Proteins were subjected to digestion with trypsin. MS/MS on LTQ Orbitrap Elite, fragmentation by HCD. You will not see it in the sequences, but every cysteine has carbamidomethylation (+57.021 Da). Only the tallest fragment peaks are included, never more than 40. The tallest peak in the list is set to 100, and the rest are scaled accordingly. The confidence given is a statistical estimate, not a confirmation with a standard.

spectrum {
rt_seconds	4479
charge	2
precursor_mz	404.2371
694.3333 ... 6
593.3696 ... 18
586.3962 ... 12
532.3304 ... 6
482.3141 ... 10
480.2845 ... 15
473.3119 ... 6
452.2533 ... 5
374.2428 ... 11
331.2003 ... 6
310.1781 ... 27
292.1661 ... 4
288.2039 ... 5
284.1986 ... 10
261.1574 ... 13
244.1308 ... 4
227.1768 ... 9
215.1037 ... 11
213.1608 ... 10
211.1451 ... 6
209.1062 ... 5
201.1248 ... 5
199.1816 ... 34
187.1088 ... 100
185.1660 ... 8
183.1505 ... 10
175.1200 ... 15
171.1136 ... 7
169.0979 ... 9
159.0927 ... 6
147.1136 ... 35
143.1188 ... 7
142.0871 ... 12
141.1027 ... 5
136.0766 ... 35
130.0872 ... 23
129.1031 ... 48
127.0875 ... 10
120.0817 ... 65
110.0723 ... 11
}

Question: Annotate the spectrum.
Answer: {"y1 +K": 147.1136, "y2 +Y": 310.1781, "y4 +GL": 480.2845, "y5 +L": 593.3696, "b2 +DV": 215.1037, "y1-H2O": 129.1031, "y1-NH3": 130.0872, "y2-H2O": 292.1661, "a2": 187.1088, "int(LG-CO)": 143.1188, "int(LG)": 171.1136, "int(VL-CO)": 185.1660, "int(VL)": 213.1608, "int(LGL)": 284.1986, "imm(Y)": 136.0766}

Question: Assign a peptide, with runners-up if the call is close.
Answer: DVLGLYK
Confidence: fairly confident, 95%

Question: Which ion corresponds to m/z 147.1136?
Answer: The m/z 147.1136 peak is y1, meaning the last residue (K), charge 1+.

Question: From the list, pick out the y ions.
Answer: y1, y2, y4 and y5.